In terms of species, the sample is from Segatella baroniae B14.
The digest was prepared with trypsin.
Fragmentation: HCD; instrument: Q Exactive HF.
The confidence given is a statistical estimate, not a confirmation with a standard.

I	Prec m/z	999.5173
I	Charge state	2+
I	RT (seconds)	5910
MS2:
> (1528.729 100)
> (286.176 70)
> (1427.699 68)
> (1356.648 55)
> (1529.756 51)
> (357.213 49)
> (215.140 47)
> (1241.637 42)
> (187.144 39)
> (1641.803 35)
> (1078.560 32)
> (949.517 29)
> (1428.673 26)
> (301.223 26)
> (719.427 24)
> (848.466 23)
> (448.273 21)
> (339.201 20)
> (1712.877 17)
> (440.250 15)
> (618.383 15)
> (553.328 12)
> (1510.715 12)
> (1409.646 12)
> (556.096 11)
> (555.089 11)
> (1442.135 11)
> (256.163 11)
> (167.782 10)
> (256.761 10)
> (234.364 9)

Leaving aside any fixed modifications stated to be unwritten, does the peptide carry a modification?
No, none.

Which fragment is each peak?
a(2) at 187.144, b(2) at 215.140, int LAA at 256.163, b(3) at 286.176, b(4)-H2O at 339.201, b(4) at 357.213, y(4) at 448.273, b(6)-H2O at 553.328, y(6) at 618.383, y(7) at 719.427, y(8) at 848.466, y(9) at 949.517, y(10) at 1078.560, y(11) at 1241.637, y(12) at 1356.648, y(13) at 1427.699, y(14)-H2O at 1510.715, y(14) at 1528.729, y(15) at 1641.803, y(16) at 1712.877

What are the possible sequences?
TLAALTADYETETGLTTVK (confidence 0.99)